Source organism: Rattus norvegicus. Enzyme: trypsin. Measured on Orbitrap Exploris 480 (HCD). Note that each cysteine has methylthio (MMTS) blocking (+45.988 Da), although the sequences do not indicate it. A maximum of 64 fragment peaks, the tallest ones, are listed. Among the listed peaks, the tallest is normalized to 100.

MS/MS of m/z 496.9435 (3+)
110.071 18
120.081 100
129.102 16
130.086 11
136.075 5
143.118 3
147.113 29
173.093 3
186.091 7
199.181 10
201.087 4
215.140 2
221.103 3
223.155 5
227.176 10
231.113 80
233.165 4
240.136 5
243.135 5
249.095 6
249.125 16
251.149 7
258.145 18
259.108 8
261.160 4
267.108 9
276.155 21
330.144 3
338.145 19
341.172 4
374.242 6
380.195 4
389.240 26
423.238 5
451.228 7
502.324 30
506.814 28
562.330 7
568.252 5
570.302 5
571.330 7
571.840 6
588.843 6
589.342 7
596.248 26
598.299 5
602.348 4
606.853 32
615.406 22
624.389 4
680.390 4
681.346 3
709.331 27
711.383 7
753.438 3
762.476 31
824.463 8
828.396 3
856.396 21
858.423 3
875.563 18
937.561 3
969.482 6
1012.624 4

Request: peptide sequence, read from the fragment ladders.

The precursor at m/z 496.9435, charge 3+, has a neutral mass of 1487.809 Da.

The y series is read from the C-terminus and starts from water plus a proton (19.018):
y1 147.113: +128.095 = K
y2 276.155: +129.042 = E
y3 389.240: +113.085 = L/I
y4 502.324: +113.084 = L/I
y5 615.406: +113.082 = L/I
y6 762.476: +147.070 = F
y7 875.563: +113.087 = L/I
y8 1012.624: +137.061 = H
Remaining mass between the last y ion and MH+: 476.19 = a gap, left open

These steps get as far as {476.19}HLFLLLEK, leaving the gaps open. L stands for leucine or isoleucine, which have the same mass.

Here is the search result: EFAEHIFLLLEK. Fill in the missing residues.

476.19 = EFAE (calculated 476.191)
Peptide mass: 1487.802 Da (calculated).

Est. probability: 99%
Interpreted peaks: 147.113 (y1); 276.155 (y2); 389.240 (y3); 502.324 (y4); 615.406 (y5); 762.476 (y6); 875.563 (y7); 1012.624 (y8); 506.814 (y8^2); 571.330 (y9^2); 606.853 (y10^2); 680.390 (y11^2); 129.102 (y1-H2O); 130.086 (y1-NH3); 258.145 (y2-H2O); 562.330 (y9-H2O^2); 259.108 (b2-H2O); 330.144 (b3-H2O); 596.248 (b5-H2O); 709.331 (b6-H2O); 856.396 (b7-H2O); 969.482 (b8-H2O); 249.125 (a2); 173.093 (AE-CO internal); 199.181 (LL-CO internal); 201.087 (AE internal); 215.140 (LE-CO internal); 223.155 (HI-CO internal); 227.176 (LL internal); 233.165 (IF-CO internal); 243.135 (LE internal); 251.149 (HI internal); 261.160 (IF internal); 267.108 (EH internal); 338.145 (AEH internal); 374.242 (IFL internal); 380.195 (EHI internal); 451.228 (AEHI internal); 110.071 (immonium H); 120.081 (immonium F)